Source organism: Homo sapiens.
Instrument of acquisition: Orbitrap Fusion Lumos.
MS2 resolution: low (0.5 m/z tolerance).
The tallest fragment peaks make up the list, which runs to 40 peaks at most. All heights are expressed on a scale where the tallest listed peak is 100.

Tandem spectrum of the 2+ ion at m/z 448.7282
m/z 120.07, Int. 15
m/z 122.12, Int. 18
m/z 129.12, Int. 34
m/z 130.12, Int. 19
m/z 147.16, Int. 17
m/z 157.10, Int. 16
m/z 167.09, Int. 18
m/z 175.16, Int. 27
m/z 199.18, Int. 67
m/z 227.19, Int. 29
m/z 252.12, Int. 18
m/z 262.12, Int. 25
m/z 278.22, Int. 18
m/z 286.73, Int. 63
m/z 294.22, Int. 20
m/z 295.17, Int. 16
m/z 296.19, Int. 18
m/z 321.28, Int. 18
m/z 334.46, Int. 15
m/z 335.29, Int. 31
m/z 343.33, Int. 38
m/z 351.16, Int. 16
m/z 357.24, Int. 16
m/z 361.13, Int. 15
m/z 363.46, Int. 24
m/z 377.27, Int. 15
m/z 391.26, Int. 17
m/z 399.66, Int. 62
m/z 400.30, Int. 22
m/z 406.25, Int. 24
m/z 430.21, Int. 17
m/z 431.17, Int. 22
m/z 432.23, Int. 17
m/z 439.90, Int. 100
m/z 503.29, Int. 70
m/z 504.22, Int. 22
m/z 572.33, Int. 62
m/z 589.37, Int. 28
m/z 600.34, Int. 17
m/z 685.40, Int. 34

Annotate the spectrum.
[(147.16, "y(1)"), (227.19, "b(2)"), (129.12, "y(1)-18"), (296.19, "y(2)-18"), (572.33, "y(6)-98"), (286.73, "y(6)-98^2+"), (685.40, "y(7)-98"), (343.33, "y(7)-98^2+"), (199.18, "a(2)"), (399.66, "prec-98^2+"), (439.90, "prec-18^2+")]

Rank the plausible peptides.
ILADVAS[+79.9663]K (confidence 0.99)

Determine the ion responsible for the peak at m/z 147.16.
Peak m/z 147.16 -> y(1): the last residue (K), charge 1+.

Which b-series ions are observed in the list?
b2.

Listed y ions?
y1.